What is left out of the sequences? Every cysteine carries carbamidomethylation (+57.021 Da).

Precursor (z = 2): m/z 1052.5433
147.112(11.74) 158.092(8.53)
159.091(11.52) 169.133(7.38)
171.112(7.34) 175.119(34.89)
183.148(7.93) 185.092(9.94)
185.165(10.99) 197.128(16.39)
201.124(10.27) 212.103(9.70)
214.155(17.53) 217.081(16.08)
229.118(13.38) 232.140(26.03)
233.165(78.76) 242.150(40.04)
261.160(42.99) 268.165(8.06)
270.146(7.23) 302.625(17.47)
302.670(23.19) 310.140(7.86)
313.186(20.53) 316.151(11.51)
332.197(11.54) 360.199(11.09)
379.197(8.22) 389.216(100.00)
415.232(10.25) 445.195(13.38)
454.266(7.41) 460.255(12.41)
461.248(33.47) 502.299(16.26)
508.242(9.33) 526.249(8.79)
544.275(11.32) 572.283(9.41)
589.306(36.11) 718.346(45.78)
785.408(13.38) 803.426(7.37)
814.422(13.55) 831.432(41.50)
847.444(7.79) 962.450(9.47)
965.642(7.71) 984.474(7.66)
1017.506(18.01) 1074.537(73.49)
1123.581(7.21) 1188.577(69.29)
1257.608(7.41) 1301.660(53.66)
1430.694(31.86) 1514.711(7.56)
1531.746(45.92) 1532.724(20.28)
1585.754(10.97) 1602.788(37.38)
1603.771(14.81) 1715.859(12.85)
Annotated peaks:
| m/z | ion |
|---|---|
| 175.119 | y1 +R |
| 232.140 | y2 +G |
| 360.199 | y3 +Q |
| 461.248 | y4 +T |
| 589.306 | y5 +Q |
| 718.346 | y6 +E |
| 831.432 | y7 +L |
| 1017.506 | y8 +W |
| 1074.537 | y9 +G |
| 1188.577 | y10 +N |
| 1301.660 | y11 +L |
| 1430.694 | y12 +E |
| 1531.746 | y13 +T |
| 1602.788 | y14 +A |
| 1715.859 | y15 +L |
| 261.160 | b2 +FI |
| 389.216 | b3 +Q |
| 502.299 | b4 +L |
| 803.426 | b7 +ATE |
| 158.092 | y1-NH3 |
| 572.283 | y5-NH3 |
| 1514.711 | y13-NH3 |
| 1585.754 | y14-NH3 |
| 785.408 | b7-H2O |
| 233.165 | a2 |
| 214.155 | IQ-CO internal |
| 242.150 | IQ internal |
| 313.186 | QLA internal |
| 159.091 | immonium W |
Sequence: FIQLATELNGWLEQTQGR (prob. 99%)
Chemical formula: C94H146N26O29
Mass error: -1.4 ppm
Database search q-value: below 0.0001
Source protein: Alpha actinin sarcomeric (EmuJ_000856100, A0A068Y8Y2)
Position in protein: 647-664
Residues the ladder does not order: F1-I2

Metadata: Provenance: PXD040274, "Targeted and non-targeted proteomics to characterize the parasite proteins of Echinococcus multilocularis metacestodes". Sample organism: Echinococcus multilocularis. Experimental condition: material: metacestode vesicle tissue; method: nanoLC C18, Q Exactive, data-dependent label-free. Proteolysis was carried out with trypsin. Precursor fragmentation: HCD.